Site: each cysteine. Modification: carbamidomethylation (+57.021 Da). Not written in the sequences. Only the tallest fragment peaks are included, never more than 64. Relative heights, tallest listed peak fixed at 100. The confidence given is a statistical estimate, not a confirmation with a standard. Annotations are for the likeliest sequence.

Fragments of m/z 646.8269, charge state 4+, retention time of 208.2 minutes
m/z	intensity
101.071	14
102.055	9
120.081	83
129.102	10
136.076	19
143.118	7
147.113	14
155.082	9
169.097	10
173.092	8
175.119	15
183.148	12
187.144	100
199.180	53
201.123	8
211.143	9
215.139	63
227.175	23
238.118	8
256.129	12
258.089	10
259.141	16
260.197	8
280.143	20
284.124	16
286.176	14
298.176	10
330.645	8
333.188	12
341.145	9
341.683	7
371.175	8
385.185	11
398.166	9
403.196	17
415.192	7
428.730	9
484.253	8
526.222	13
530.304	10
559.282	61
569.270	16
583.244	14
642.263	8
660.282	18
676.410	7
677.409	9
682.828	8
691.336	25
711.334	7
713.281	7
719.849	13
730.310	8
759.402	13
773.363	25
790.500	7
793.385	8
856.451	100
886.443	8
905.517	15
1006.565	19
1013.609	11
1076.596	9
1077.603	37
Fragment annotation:
y1: 175.119
y3: 333.188
y5: 559.282
y5^2+: 280.143
y7: 759.402
y8: 856.451
y8^2+: 428.730
y13^2+: 691.336
y14^2+: 719.849
y15^2+: 793.385
b2: 227.175
b8: 886.443
y13-17^2+: 682.828
y14-17^2+: 711.334
a2: 199.180
internal GP: 155.082
internal PA: 169.097
internal LP-28: 183.148
internal LS: 201.123
internal LP: 211.143
internal PAS-18: 238.118
internal PAS: 256.129
internal PC: 258.089
internal PGE: 284.124
internal PLS: 298.176
internal GPGE: 341.145
internal PCI: 371.175
internal PGEN: 398.166
internal PASF: 403.196
internal PGENQ: 526.222
internal PASFPC: 660.282
immonium Q: 101.071
immonium E: 102.055
immonium F: 120.081
Putative peptide: LLPASFPCIFGPGENQPLSPEASR - high
Modified residues: only the fixed ones
Mass error: -0.3 ppm
Bond coverage: 10 of 23
Protein: 5-oxoprolinase (OPLAH, O14841)
Order taken from the database: P3-C8, P12-Q16, L18-S19, P20-E21, A22-S23

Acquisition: Sample species: Homo sapiens. Sample details: material: colorectal tissue, microdissected cells (FFPE); clinical group: adenoma. Protein cleavage by trypsin. Frag. method: HCD.